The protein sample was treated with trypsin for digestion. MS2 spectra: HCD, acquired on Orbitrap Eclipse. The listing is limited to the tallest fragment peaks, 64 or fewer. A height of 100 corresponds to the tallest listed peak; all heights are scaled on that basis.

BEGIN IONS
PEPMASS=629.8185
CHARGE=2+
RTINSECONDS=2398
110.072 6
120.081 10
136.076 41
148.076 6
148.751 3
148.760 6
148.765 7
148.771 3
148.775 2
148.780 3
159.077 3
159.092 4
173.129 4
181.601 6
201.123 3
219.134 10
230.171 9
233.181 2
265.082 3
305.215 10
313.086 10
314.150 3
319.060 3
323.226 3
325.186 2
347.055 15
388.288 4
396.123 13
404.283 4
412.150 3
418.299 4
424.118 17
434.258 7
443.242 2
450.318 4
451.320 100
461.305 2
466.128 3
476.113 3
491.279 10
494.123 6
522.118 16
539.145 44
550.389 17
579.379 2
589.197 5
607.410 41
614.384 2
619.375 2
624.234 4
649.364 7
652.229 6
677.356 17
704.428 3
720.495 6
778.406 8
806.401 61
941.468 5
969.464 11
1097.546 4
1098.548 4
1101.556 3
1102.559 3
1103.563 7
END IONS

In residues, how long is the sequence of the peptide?
8 amino acid residues.

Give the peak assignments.
- 136.076: imm. Y
- 159.092: imm. W
- 201.123: y2-H2O+
- 219.134: y2+
- 305.215: whole tag
- 434.258: b1+
- 491.279: b2+
- 649.364: a3+
- 677.356: b3+
- 778.406: a4+
- 806.401: b4+
- 941.468: a5+
- 969.464: b5+

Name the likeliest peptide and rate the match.
[+304.2071]-EGWEYASL
Confidence: 95%

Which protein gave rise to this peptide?
Myoferlin (Myof, Q69ZN7), residues 1036 to 1043 (not unique: other genes encoding it, 1).

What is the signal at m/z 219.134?
You are looking at y2+ at m/z 219.134, which corresponds to the last 2 residues (SL), charge 1+.

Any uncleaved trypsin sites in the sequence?
No missed sites.

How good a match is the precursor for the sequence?
The deviation from the calculated m/z of 629.8174 is +1.8 ppm.